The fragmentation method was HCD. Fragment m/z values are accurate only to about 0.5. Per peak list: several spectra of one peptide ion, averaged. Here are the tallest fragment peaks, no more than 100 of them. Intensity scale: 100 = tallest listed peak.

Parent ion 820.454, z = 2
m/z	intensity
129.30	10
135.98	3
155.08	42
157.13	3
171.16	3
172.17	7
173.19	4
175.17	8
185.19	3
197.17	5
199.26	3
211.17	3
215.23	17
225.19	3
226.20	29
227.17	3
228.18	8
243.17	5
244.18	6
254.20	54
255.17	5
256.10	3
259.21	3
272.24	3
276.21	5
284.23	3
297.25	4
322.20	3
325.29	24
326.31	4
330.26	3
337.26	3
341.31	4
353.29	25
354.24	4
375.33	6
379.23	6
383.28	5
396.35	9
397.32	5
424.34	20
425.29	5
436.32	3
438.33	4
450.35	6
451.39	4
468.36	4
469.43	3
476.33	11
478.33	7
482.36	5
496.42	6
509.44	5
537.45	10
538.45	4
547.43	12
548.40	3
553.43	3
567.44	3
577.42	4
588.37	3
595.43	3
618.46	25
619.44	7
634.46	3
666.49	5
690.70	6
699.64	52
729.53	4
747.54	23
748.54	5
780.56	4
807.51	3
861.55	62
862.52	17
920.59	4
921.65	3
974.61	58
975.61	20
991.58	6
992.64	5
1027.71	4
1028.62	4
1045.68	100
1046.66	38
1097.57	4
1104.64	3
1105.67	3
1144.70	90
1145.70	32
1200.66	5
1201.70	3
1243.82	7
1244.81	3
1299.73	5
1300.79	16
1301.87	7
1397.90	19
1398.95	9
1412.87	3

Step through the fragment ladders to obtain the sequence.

The precursor at m/z 820.454, charge 2+, has a neutral mass of 1638.893 Da.

y series read C-terminus first; origin at water plus a proton (19.018):
y1 175.17: +156.15 = R
y2 276.21: +101.04 = T
y3 375.33: +99.12 = V
y4 476.33: +101.00 = T
y5 547.43: +71.10 = A
y6 618.46: +71.03 = A
y7 747.54: +129.08 = E
y8 861.55: +114.01 = N
y9 974.61: +113.06 = L/I
y10 1045.68: +71.07 = A
y11 1144.70: +99.02 = V
y12 1243.82: +99.12 = V
y13 1300.79: +56.97 = G
y14 1397.90: +97.11 = P
Subtract the last y ion from the whole peptide (MH+): 242.00 = a gap that fits E + L/I, or K/Q + N (order open)

b ions, from the N-terminus, starting at a proton (1.007):
b2 243.17: +242.16 = a gap that fits E + L/I, or K/Q + N (order open)
b4 397.32: +154.15 = a gap that fits G + P (order open)
b5 496.42: +99.10 = V
b6 595.43: +99.01 = V
b7 666.49: +71.06 = A

Putting the steps together: (242.16 Da)PGVVALNEAATVTR. This is not a full sequence. L stands for leucine or isoleucine, which have the same mass.

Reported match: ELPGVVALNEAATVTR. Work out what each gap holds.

EL accounts for the 242.16 gap (calc. 242.127).
Calculated mass 1638.894 Da; observed 1638.893 Da.

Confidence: confident
Fragment matches: 1045.68 (y10), 1144.70 (y11), 861.55 (y8), 974.61 (y9), 699.64 (y14²⁺), 1046.66 (y10 isotope), 1145.70 (y11 isotope), 226.20 (b2-NH3), 618.46 (y6), 747.54 (y7), 975.61 (y9 isotope), 1397.90 (y14), 215.23 (a2), 862.52 (y8 isotope), 1300.79 (y13), 547.43 (y5), 476.33 (y4), 1398.95 (y14 isotope), 175.17 (y1), 1301.87 (y13 isotope), 1243.82 (y12), 478.33 (b5-H2O), 619.44 (y6 isotope), 496.42 (b5), 379.23 (b4-H2O), 375.33 (y3), 243.17 (b2), 276.21 (y2), 397.32 (b4), 748.54 (y7 isotope), 666.49 (b7), 468.36 (a5), 1028.62 (y10-NH3), 729.53 (y7-H2O), 1027.71 (y10-H2O), 577.42 (b6-H2O), 259.21 (y2-NH3), 595.43 (b6), 567.44 (a6), 225.19 (b2-H2O), 322.20 (b3-H2O), 1244.81 (y12 isotope), 548.40 (y5 isotope)